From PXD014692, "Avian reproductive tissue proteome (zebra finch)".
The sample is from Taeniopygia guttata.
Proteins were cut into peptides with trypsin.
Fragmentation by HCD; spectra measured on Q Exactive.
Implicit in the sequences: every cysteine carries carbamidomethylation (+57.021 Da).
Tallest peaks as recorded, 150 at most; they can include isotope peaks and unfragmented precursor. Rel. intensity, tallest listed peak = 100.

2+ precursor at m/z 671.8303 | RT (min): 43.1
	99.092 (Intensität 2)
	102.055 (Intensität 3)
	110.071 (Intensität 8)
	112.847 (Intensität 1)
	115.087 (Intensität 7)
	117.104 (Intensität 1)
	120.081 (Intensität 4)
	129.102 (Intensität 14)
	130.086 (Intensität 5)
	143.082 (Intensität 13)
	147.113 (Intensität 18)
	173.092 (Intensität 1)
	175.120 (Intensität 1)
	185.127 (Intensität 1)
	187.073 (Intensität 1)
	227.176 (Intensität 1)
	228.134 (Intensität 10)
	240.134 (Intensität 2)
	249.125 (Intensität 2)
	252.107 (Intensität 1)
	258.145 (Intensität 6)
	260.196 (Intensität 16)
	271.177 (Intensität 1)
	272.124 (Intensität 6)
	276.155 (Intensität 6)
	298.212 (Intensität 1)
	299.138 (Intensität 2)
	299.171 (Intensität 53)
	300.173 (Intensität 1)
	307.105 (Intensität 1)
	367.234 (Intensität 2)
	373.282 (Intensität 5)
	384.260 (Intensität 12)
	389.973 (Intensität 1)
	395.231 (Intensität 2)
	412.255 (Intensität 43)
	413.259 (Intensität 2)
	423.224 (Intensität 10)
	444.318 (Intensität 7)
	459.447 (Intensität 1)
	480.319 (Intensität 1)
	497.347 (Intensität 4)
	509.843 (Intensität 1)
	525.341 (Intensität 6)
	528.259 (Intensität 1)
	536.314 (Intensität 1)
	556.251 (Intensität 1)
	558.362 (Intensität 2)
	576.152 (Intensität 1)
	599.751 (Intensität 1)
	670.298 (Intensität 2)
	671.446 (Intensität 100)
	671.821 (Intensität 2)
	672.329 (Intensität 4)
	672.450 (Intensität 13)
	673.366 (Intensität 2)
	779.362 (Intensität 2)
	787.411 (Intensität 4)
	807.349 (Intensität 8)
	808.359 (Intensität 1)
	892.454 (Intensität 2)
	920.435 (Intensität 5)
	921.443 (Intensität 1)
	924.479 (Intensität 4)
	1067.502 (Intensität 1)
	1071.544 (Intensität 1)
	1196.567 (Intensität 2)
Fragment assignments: 147.113 y1 +K, 276.155 y2 +E, 423.224 y3 +F, 536.314 y4 +I, 787.411 y6 +NH, 924.479 y7 +H, 1071.544 y8 +F, 143.082 b2 +AA, 272.124 b3 +E, 556.251 b5 +FH, 807.349 b7 +NH, 920.435 b8 +I, 1067.502 b9 +F, 129.102 y1-H2O, 130.086 y1-NH3, 258.145 y2-H2O, 115.087 a2, 528.259 a5, 779.362 a7, 102.055 imm(E), 110.071 imm(H), 120.081 imm(F), 808.359 b7 M+1, 921.443 b8 M+1
Potential peptides:
1. AAEFHNHIFEK | very high, 99%
Modified residues: none | Elemental formula: C62H87N17O17 | Monoisotopic mass: 1341.6466 Da | Intensity explained: 29% | From protein: Phosphohistidine phosphatase 1-like (LOC100189978, A0A674G986) | Protein positions: 39-49 | Organism: Taeniopygia guttata | Measured neutral mass: 1341.646 Da | Order taken from the database: N6-H7